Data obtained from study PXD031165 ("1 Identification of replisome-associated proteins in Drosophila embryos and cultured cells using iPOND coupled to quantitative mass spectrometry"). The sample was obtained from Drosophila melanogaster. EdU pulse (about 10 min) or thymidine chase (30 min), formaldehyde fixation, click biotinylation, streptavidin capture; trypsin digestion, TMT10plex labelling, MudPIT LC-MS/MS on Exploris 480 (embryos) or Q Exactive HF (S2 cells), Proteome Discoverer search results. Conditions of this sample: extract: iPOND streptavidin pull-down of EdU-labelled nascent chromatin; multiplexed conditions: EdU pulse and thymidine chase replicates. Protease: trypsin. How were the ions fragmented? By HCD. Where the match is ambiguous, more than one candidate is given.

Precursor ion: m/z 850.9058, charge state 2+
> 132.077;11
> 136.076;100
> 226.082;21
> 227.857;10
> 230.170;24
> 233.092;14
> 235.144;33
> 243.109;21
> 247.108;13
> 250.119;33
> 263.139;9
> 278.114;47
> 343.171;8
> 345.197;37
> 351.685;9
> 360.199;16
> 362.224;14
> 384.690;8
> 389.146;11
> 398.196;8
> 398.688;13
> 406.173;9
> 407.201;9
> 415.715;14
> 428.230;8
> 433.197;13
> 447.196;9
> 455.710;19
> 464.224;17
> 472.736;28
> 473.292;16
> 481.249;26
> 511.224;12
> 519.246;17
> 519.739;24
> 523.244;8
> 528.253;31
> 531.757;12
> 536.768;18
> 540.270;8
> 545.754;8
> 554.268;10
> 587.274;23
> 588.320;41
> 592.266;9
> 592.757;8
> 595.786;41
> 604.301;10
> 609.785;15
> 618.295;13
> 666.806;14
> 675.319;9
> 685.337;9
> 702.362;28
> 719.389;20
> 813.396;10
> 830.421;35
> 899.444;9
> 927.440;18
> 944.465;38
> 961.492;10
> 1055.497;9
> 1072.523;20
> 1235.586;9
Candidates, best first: {"DK(+229.16)DNQNQYNYVA": "99%"}
Modified residues: a TMT 6/10/11-plex tag on K2; Monoisotopic mass: 1699.8005 Da; Precursor error: -2.0 ppm; Share of listed intensity explained: 56%; Bonds covered: 8 of 11; Observed mass: 1699.797 Da; Stretches of unproven order: D1-K2, Y10-A12
Fragment annotation: imm(Y) = 136.076, internal-YN = 278.114, b3 = 588.320, b6 = 944.465, b5 = 830.421, internal-YV-CO = 235.144, internal-YN-CO = 250.119, b7-NH3 2+ = 528.253, b6 2+ = 472.736, b4 = 702.362, cleaved tag = 230.170, internal-NQ = 243.109, b7 = 1072.523, b7 2+ = 536.768, b6-NH3 = 927.440, b6-NH3 2+ = 464.224, b2 = 473.292, b8-NH3 2+ = 609.785, b9-NH3 2+ = 666.806, b8 2+ = 618.295, b5-NH3 = 813.396, b9 2+ = 675.319, b7-NH3 = 1055.497, b4-NH3 = 685.337, internal-NQY = 406.173, internal-YV = 263.139, b8 = 1235.586